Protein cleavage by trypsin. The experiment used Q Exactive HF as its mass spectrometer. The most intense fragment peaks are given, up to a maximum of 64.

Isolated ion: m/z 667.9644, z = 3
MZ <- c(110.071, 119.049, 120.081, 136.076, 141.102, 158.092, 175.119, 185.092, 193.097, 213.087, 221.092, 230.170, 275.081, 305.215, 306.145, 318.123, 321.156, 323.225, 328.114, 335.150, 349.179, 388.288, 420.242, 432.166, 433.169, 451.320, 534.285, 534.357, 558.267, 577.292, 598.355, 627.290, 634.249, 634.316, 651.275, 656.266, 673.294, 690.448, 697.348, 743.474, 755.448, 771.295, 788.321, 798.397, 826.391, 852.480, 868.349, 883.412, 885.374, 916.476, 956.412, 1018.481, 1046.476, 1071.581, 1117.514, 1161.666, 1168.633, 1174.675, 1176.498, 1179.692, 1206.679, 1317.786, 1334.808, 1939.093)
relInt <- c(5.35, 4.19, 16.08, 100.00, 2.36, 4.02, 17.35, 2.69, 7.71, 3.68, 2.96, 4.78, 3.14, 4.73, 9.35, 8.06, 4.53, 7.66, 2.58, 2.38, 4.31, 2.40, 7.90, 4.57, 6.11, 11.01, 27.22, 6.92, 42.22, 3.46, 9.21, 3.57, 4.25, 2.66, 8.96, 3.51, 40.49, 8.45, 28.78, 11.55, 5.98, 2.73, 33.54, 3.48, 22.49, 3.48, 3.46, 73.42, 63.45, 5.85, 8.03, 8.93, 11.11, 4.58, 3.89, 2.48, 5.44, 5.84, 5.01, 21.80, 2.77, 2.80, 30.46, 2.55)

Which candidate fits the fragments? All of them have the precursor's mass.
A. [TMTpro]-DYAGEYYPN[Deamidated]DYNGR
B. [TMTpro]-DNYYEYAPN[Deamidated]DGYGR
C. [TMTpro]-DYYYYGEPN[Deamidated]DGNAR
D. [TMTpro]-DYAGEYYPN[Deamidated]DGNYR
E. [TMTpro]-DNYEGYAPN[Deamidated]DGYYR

Best fit: E

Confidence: 99%
Peak labels: 136.076 immonium Y | 883.412 b5+ | 885.374 y7+ | 558.267 y4+ | 673.294 y5+ | 788.321 y6+ | 697.348 b3+ | 534.285 b2+ | 826.391 b4+ | 175.119 y1+ | 1046.476 b6+ | 1018.481 a6+ | 956.412 y8+ | 420.242 b1+ | 193.097 internal GY-CO | 1176.498 y10+ | 305.215 whole tag | 321.156 y2-NH3+ | 158.092 y1-NH3+ | 1117.514 b7+ | 213.087 internal PN[Deamidated] | 656.266 y5-NH3+ | 798.397 a4+ | 868.349 y7-NH3+ | 221.092 internal GY | 771.295 y6-NH3+ | 185.092 internal PN[Deamidated]-CO | 328.114 internal PN[Deamidated]D